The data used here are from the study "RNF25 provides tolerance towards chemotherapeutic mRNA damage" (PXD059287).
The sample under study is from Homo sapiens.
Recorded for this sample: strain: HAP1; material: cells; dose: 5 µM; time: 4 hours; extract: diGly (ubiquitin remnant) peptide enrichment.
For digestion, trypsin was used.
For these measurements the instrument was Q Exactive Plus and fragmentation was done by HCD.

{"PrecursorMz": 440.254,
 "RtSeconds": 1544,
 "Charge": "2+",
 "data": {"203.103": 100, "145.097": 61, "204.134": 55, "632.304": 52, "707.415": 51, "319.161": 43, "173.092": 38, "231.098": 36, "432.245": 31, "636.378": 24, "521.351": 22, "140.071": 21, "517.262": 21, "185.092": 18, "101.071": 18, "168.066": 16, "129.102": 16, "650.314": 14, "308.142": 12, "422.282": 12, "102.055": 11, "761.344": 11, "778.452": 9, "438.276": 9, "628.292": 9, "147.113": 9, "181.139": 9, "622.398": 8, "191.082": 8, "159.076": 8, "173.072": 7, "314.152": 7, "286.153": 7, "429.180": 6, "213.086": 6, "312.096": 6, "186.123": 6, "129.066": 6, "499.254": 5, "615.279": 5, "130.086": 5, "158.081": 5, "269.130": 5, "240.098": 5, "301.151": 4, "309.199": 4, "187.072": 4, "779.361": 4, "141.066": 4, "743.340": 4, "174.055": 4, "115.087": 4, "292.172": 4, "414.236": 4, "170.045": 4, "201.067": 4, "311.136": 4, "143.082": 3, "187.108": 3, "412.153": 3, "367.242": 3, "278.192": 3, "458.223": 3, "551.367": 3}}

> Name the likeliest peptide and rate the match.
TAADVIQR[Label:13C(6)]
Match confidence: very high
Runners-up: none in contention

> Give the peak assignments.
  145.097 a2
  707.415 y6
  173.092 b2
  636.378 y5
  521.351 y4
  101.071 immonium Q
  422.282 y3
  778.452 y7
  181.139 y1
  309.199 y2
  292.172 y2-NH3
  458.223 b5

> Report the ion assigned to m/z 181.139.
m/z 181.139 corresponds to y1, i.e. the last residue (R), charge 1+.

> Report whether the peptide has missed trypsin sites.
The peptide contains none.

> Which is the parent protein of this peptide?
Leukocyte receptor cluster member 9 (LENG9, Q96B70), residues 88 to 95.

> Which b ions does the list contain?
b2 and b5.